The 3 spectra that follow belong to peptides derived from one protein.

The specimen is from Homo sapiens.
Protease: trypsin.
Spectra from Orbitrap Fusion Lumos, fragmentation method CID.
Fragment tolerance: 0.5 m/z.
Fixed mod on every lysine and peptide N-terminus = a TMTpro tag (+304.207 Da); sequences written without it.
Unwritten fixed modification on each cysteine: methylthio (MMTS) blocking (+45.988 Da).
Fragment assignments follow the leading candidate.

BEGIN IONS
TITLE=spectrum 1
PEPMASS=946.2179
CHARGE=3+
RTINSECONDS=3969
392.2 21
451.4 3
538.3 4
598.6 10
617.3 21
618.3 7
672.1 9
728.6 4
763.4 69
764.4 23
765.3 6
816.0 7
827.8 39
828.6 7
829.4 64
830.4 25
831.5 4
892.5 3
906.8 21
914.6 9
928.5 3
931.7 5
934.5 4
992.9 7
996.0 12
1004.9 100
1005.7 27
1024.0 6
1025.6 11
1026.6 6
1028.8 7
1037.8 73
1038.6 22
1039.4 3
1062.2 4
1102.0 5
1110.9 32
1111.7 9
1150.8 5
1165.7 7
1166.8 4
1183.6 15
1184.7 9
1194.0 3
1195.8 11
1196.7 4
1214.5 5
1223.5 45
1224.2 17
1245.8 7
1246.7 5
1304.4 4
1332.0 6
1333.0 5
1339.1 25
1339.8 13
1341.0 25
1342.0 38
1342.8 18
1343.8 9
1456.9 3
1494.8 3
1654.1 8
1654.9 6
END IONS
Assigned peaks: y1 +K at 451.4, y2 +S at 538.3, y4 +PQ at 763.4, y5 +K at 1195.8, y5^2 at 598.6, y6 +F at 1342.8, y6^2 at 672.1, y7^2 +I at 728.6, y9 +PT at 1654.1, y9^2 at 827.8, y11^2 +GT at 906.8, y13^2 +PV at 1004.9, y14^2 +D at 1062.2, y15^2 +P at 1110.9, y17^2 +PQ at 1223.5, b1 +S at 392.2, b3 +PQ at 617.3, b5 +PD at 829.4, b7 +PV at 1025.6, b9 +GT at 1183.6, b12 +PTI at 1494.8, b14^2 +FK at 1037.8, b3 M+1 at 618.3, y4 M+1 at 764.4, b5 M+1 at 830.4, b7 M+1 at 1026.6, b9 M+1 at 1184.7, y5 M+1 at 1196.7, y6 M+1 at 1343.8, y9 M+1 at 1654.9
Proposed peptide: SPQPDPVGTPTIFKPQSK (very strong)

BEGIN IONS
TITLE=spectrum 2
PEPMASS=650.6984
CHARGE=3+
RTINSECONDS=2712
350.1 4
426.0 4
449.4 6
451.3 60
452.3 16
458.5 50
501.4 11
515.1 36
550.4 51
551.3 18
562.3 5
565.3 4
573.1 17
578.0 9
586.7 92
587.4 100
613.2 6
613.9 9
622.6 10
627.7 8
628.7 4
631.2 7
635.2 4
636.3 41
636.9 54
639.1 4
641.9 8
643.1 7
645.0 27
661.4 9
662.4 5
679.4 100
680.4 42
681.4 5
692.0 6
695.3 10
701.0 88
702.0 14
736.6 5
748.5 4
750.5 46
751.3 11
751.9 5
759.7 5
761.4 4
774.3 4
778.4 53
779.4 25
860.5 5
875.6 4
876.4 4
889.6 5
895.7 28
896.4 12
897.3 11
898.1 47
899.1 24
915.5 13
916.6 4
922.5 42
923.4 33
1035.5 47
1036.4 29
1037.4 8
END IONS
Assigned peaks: y1 +K at 451.3, y2 +V at 550.4, y3 +E at 679.4, y4 +V at 778.4, y5 +H at 915.5, y5^2 at 458.5, y6^2 +I at 515.1, y10^2 at 695.3, b2 +QE at 562.3, b6 at 922.5, b7 +I at 1035.5, b8^2 +H at 586.7, b9^2 +V at 636.3, b10^2 +E at 701.0, b11^2 +V at 750.5, y3-H2O at 661.4, y8-H2O^2 at 613.9, p-H2O^3 at 645.0, y1 M+1 at 452.3, y2 M+1 at 551.3, y3 M+1 at 680.4, y4 M+1 at 779.4, y5 M+1 at 916.6, b7 M+1 at 1036.4
Proposed peptide: QESGSEIHVEVK (very strong)

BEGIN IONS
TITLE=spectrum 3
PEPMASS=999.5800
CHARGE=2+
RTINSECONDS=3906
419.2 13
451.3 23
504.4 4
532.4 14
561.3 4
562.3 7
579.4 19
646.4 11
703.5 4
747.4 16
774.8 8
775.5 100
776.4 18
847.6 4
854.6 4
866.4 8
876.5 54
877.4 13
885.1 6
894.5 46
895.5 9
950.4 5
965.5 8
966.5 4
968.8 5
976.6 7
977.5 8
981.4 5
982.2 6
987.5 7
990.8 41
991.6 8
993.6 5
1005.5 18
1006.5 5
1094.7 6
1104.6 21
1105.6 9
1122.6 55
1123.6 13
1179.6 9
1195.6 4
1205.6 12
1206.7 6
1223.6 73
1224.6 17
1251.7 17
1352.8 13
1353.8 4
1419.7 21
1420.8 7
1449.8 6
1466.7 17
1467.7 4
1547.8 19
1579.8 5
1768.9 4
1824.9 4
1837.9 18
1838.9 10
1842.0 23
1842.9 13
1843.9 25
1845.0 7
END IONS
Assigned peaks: y1 +K at 451.3, y2 +Q at 579.4, y4 +PV at 775.5, y5 +T at 876.5, y6 +E at 1005.5, y7 +V at 1104.6, y8 +F at 1251.7, y9 +T at 1352.8, y10 +N at 1466.7, y11 +I at 1579.8, b1 +N at 419.2, b2 +I at 532.4, b3 +N at 646.4, b4 +T at 747.4, b5 +F at 894.5, b6 +V at 993.6, b7 +E at 1122.6, b8 +T at 1223.6, b10 +PV at 1419.7, b11 +Q at 1547.8, y2-H2O at 561.3, y2-NH3 at 562.3, y6-H2O at 987.5, y10-NH3 at 1449.8, b6-NH3 at 976.6, b8-H2O at 1205.6, a2 at 504.4, a5 at 866.4, a6 at 965.5, a7 at 1094.7, a8 at 1195.6, p-H2O^2 at 990.8, p-NH3^2 at 991.6, y4 M+1 at 776.4, b5 M+1 at 895.5, y6 M+1 at 1006.5, y7 M+1 at 1105.6, b7 M+1 at 1123.6, b8 M+1 at 1224.6, y9 M+1 at 1353.8, b10 M+1 at 1420.8, y10 M+1 at 1467.7
Proposed peptide: NINTFVETPVQK (very strong)

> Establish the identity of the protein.
Proliferation marker protein Ki-67 (MKI67, P46013).